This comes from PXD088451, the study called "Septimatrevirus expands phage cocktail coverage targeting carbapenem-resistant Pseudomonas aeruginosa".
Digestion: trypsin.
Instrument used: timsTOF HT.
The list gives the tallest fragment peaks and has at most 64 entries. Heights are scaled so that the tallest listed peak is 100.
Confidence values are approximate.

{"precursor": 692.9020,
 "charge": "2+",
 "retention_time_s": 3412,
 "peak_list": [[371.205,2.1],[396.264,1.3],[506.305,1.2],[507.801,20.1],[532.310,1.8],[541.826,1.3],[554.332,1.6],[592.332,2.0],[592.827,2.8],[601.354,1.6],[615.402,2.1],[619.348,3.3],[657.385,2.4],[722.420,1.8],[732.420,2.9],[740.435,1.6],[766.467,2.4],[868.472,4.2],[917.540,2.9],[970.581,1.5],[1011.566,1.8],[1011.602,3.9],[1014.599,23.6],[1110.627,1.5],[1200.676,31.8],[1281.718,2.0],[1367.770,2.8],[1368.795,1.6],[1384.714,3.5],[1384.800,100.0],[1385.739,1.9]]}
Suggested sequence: ALWPK(cam)LSASVQK
ID confidence: highly likely
Molecular formula: C64H105N17O17
Monoisotopic mass: 1383.7874 Da
Error: +1.5 ppm
Backbone bonds with an ion: 9 of 11
From protein: Virion protein (A0A6M4B745)
Residues: 222-233
Measured neutral mass: 1383.789 Da
Order not fixed by the main ion series: A8-S9, Q11-K12
Matched peaks:
1384.800 → prec
1200.676 → y10
1014.599 → y9
507.801 → y9^2
619.348 → y6
917.540 → y8
732.420 → y7
657.385 → y11^2
766.467 → b6
371.205 → b3
592.332 → y10-NH3^2
532.310 → y5
1011.566 → b9
554.332 → int. PK(cam)LSA
1110.627 → b10
396.264 → int. PK(cam)L